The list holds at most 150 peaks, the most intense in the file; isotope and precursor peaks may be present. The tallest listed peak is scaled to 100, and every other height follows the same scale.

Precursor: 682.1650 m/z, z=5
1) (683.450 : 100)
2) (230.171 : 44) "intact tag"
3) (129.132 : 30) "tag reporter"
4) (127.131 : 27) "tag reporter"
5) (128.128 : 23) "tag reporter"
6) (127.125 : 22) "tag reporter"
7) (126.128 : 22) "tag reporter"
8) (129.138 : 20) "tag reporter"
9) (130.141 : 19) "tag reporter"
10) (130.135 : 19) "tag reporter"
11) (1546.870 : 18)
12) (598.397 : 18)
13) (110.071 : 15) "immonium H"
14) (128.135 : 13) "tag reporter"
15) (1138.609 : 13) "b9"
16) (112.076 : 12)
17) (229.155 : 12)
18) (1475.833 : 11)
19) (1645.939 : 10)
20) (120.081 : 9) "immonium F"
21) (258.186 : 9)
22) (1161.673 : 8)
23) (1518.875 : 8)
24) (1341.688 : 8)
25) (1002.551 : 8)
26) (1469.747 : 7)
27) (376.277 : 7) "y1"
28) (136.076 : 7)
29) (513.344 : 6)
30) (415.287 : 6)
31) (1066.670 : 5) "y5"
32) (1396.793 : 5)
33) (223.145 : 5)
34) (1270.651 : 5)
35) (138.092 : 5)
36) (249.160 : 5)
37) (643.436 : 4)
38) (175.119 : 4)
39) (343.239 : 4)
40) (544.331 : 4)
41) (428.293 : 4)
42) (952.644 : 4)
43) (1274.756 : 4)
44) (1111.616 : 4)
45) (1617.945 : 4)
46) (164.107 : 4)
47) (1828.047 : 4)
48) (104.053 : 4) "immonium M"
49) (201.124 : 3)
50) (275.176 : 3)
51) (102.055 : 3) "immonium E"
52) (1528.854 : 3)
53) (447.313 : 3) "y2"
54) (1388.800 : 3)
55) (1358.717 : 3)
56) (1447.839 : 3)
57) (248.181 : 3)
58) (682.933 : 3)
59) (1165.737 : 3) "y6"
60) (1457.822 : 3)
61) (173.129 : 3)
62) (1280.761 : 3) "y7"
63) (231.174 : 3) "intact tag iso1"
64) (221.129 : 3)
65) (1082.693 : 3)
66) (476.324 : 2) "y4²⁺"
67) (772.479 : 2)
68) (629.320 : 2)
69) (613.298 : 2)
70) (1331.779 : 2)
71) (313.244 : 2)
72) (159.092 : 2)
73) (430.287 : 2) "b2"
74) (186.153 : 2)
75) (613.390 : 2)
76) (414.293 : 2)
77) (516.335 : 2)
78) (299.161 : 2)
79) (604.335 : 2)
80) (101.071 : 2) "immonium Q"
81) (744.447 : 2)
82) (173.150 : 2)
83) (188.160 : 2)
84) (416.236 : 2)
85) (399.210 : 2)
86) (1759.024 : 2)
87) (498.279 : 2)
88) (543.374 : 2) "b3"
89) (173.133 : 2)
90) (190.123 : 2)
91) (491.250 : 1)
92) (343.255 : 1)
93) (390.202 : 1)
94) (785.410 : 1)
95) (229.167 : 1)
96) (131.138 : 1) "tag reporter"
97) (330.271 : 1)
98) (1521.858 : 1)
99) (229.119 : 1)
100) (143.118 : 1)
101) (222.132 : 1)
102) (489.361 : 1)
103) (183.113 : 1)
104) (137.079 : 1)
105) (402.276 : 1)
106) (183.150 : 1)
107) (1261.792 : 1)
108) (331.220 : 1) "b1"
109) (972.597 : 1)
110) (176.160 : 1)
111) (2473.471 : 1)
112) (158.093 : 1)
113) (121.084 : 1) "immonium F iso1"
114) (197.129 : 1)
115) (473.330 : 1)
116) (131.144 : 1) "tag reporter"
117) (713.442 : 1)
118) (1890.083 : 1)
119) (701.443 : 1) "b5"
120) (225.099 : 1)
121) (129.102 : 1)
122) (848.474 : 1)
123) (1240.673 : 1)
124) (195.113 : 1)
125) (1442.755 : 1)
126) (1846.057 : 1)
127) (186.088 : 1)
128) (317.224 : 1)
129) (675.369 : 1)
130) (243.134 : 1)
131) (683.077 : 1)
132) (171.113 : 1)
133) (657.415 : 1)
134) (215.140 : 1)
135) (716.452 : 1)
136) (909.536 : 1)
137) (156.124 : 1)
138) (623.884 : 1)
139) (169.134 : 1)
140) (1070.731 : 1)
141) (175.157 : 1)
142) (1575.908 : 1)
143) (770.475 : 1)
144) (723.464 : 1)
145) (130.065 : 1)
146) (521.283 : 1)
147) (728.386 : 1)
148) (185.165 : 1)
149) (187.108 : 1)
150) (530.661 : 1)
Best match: [+229.1629]-TVLSANADHMAQIEGLMDDVDFK[+229.1629]AK[+229.1629] [high, 90%]
Mods: a TMT 6/10/11-plex tag on the N-terminus, a TMT 6/10/11-plex tag on K23 and a TMT 6/10/11-plex tag on K25 | Formula: C140[13C]12H247N34[15N]3O46S2 | Monoisotopic mass: 3405.7881 Da | Precursor mass error: +0.2 ppm | Share of listed intensity explained: 42% | Cleavages seen: 11 of 24 | Organism: Homo sapiens | Measured neutral mass: 3405.789 Da | Residues the ladder does not order: S4-A5, N6-H9, M10-D18, F22-K23

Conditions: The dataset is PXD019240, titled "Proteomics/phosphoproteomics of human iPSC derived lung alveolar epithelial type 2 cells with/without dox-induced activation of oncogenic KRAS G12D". Organism: Homo sapiens. Recorded for this sample: strain: iPSC line with NKX2-1 GFP and SFTPC tdTomato reporters; material: iPSC-derived alveolar epithelial type 2 cells; genotype: doxycycline-inducible KRAS G12D in AAVS1; extract: whole proteome; tmt mix: doxycycline vs vehicle. enzyme=trypsin. The data come from Q Exactive HF-X. Note that fragments of known charge are reported as if singly charged.